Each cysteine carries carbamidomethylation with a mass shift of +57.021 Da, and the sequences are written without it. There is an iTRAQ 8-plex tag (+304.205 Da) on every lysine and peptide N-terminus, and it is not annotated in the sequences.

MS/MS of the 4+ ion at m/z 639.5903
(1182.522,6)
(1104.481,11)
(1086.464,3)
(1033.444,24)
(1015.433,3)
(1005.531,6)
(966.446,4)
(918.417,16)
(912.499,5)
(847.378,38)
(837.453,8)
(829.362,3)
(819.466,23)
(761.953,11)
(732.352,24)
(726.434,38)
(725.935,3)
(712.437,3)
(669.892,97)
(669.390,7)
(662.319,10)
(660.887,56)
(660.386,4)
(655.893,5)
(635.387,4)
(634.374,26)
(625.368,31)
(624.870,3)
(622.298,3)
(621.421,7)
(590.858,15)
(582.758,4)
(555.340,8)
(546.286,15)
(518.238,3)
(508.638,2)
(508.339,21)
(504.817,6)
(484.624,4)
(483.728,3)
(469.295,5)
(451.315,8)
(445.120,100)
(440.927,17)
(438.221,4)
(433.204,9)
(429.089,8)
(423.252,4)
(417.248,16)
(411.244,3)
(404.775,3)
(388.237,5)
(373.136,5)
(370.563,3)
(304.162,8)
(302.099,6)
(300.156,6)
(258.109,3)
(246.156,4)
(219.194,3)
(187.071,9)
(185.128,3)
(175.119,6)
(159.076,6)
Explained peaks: 175.119: y1 +R, 304.162: y2 +E, 433.204: y3 +E, 546.286: y4 +L, 732.352: y6 +AD, 847.378: y7 +D, 918.417: y8 +A, 1033.444: y9 +D, 1104.481: y10 +A, 404.775: b2++ +KA, 469.295: b3++ +E, 504.817: b4++ +A, 555.340: b5++ +T, 590.858: b6++ +A, 634.374: b7++ +S, 669.892: b8++ +A, 726.434: b9++ +L, 761.953: b10++ +A, 819.466: b11++ +D, 912.499: b13++ +AD, 1005.531: b15++ +AD, 829.362: y7-H2O, 1015.433: y9-H2O, 1086.464: y10-H2O, 625.368: b7-H2O++, 660.887: b8-H2O++, 159.076: internal AS, 185.128: internal AL, 187.071: internal AD, 258.109: internal ADA, 300.156: internal LAD, 302.099: internal DAD, 373.136: internal ADAD
Putative peptide: KAEATASALADADADLEER
Probability correct: 99%
Could also be: none found
Mods: only the fixed ones; Elemental formula: C93[13C]14H179N29[15N]2O40; Monoisotopic mass: 2554.3336 Da; Error: -0.6 ppm; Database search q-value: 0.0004; Protein match: Charged multivesicular body protein 2A (Chmp2a, A0A8I5ZY10); Location: 222-240; Residues the ladder does not order: K1-A2, A14-D15

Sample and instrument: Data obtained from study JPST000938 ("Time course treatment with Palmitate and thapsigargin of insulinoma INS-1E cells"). Derived from Rattus rattus. The sample: material: INS-1E insulinoma cells; strain: INS-1E. The protease here was trypsin. Tandem mass spectra were obtained on LTQ Orbitrap Velos by means of HCD fragmentation.